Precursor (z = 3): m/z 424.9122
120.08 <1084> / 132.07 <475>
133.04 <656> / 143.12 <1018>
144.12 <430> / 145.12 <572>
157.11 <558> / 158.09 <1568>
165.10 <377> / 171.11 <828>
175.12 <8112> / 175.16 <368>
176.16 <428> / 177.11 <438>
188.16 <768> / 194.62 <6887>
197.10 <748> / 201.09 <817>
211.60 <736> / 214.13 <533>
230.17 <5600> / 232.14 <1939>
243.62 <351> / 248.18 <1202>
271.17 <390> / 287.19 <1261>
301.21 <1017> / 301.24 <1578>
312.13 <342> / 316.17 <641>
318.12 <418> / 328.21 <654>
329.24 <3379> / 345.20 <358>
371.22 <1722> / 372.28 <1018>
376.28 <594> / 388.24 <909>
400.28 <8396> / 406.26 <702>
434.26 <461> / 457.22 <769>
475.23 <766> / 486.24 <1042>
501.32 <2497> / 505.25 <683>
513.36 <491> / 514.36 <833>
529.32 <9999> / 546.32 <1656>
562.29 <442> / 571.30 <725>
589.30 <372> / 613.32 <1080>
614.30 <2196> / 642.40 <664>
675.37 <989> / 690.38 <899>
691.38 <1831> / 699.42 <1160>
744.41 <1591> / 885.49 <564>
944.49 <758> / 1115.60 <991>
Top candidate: (tmt)-VAEIGADGRR, very strong, 99%
Mass error: -0.1 ppm
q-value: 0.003
Observed mass: 1271.715 Da
Residues whose order the peaks leave open: A6-D7, G8-R9
Assignments:
120.08 <1084> <?> / 132.07 <475> <?>
133.04 <656> <?> / 143.12 <1018> <IG-28 internal>
144.12 <430> <?> / 145.12 <572> <?>
157.11 <558> <y1-18> / 158.09 <1568> <y1-17>
165.10 <377> <?> / 171.11 <828> <IG internal>
175.12 <8112> <y1> / 175.16 <368> <?>
176.16 <428> <?> / 177.11 <438> <?>
188.16 <768> <?> / 194.62 <6887> <y3^2>
197.10 <748> <?> / 201.09 <817> <AE internal>
211.60 <736> <?> / 214.13 <533> <GR internal>
230.17 <5600> <cleaved tag> / 232.14 <1939> <?>
243.62 <351> <y4-17^2> / 248.18 <1202> <?>
271.17 <390> <?> / 287.19 <1261> <?>
301.21 <1017> <?> / 301.24 <1578> <a1>
312.13 <342> <?> / 316.17 <641> <y6^2>
318.12 <418> <?> / 328.21 <654> <?>
329.24 <3379> <b1> / 345.20 <358> <?>
371.22 <1722> <y3-17> / 372.28 <1018> <a2>
376.28 <594> <?> / 388.24 <909> <y3>
400.28 <8396> <b2> / 406.26 <702> <?>
434.26 <461> <?> / 457.22 <769> <?>
475.23 <766> <?> / 486.24 <1042> <y4-17>
501.32 <2497> <a3> / 505.25 <683> <?>
513.36 <491> <?> / 514.36 <833> <?>
529.32 <9999> <b3> / 546.32 <1656> <?>
562.29 <442> <?> / 571.30 <725> <?>
589.30 <372> <?> / 613.32 <1080> <y6-18>
614.30 <2196> <y6-17> / 642.40 <664> <b4>
675.37 <989> <?> / 690.38 <899> <?>
691.38 <1831> <?> / 699.42 <1160> <b5>
744.41 <1591> <y7> / 885.49 <564> <b7>
944.49 <758> <y9> / 1115.60 <991> <?>

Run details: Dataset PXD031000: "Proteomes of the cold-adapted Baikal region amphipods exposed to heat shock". Conditions of this sample: organism: Eulimnogammarus verrucosus; material: whole body; mixed conditions: heat shock (24.6 °C, 24 h), control 6 °C before and after exposition, pooled reference. The proteins were cleaved with trypsin. Measurements were performed with Q Exactive as the instrument. Where isotope peaks gave a fragment's charge, it was converted to its singly charged m/z.